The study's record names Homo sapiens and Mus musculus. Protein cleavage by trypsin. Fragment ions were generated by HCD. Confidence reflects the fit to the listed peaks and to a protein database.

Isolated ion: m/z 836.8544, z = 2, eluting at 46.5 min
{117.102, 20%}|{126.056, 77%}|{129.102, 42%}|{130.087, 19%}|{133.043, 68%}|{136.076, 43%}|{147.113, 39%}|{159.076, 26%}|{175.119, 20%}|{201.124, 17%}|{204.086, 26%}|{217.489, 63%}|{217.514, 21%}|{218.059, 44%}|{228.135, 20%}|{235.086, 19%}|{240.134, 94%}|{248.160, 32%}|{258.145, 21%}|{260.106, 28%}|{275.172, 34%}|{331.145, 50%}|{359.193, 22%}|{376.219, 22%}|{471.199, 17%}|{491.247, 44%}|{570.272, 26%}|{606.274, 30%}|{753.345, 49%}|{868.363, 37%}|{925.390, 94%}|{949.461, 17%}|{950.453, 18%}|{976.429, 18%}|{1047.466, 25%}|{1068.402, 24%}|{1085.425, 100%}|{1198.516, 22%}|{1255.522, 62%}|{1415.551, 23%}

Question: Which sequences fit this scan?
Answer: GTVC[+57.0215]GLC[+57.0215]GN[+0.9840]FDDQTK
Certainty: 0.98

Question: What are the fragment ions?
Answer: 147.113: y1, 248.160: y2, 376.219: y3, 491.247: y4, 606.274: y5, 753.345: y6, 868.363: y7, 925.390: y8, 1085.425: y9, 1198.516: y10, 1255.522: y11, 1415.551: y12, 159.076: b2, 258.145: b3, 129.102: y1-H2O, 130.087: y1-NH3, 359.193: y3-NH3, 1068.402: y9-NH3, 240.134: b3-H2O, 570.272: b6-H2O, 201.124: int TV, 218.059: int C[+57.0215]G, 260.106: int VC[+57.0215], 331.145: int C[+57.0215]GL, 133.043: imm. C(cam)

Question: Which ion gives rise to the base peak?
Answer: mz=1085.425; ion=y9; description=the last 9 residues (CGNFDDQTK), charge 1+